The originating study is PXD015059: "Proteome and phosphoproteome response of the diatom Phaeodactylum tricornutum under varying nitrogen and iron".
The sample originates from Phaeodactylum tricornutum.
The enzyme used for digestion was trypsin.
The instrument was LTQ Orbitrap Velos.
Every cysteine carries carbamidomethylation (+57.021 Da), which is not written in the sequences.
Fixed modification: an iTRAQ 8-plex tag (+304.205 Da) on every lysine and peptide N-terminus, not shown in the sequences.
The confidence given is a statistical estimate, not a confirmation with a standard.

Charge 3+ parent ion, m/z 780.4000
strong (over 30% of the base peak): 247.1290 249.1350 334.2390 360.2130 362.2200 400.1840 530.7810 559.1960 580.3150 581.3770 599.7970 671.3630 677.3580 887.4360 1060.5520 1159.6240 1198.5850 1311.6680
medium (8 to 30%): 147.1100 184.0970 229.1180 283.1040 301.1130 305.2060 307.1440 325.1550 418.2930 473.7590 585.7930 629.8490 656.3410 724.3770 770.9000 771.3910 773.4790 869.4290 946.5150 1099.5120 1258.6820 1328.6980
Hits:
#1 LGEDNINVVEGNEQFISAS - 85%
Mods: only the fixed ones | Theoretical neutral mass: 2338.1595 Da | Mass error: +8.0 ppm | Share of listed intensity explained: 11% | Cleavages seen: 5 of 18 | Measured neutral mass: 2338.178 Da
Annotated peaks:
- b(1), 418.2930
- b(6), 946.5150
- b(7), 1060.5520
- b(8), 1159.6240
- b(9), 1258.6820